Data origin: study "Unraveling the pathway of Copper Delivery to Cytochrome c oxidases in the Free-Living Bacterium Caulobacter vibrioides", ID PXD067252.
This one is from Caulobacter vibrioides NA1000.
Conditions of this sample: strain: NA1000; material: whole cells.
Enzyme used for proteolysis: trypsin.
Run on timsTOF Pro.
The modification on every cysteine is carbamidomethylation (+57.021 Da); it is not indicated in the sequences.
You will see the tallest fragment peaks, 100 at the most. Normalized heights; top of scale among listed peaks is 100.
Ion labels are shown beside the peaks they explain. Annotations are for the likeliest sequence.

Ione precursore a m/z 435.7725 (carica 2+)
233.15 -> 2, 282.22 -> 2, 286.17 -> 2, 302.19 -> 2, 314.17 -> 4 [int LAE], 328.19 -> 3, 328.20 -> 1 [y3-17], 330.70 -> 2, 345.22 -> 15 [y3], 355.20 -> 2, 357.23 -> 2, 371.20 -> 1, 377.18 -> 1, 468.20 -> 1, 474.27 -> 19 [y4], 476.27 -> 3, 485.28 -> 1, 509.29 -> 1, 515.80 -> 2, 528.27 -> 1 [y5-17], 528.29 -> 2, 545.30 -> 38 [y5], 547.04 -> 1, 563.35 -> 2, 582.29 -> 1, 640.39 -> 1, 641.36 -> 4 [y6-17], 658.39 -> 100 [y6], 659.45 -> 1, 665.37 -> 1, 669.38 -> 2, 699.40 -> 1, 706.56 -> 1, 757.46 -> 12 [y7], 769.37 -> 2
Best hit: LVLAEIGR (prob. 0.99)
Modified residues: none
Molecular formula: C39H71N11O11
Theoretical neutral mass: 869.5335 Da
Precursor error: -3.4 ppm
Intensity explained: 82%
Cleavages seen: 5 of 7
From protein: Trigger factor (tig, B8GX17)
Neutral mass: 869.530 Da
Residues whose order the peaks leave open: I6-R8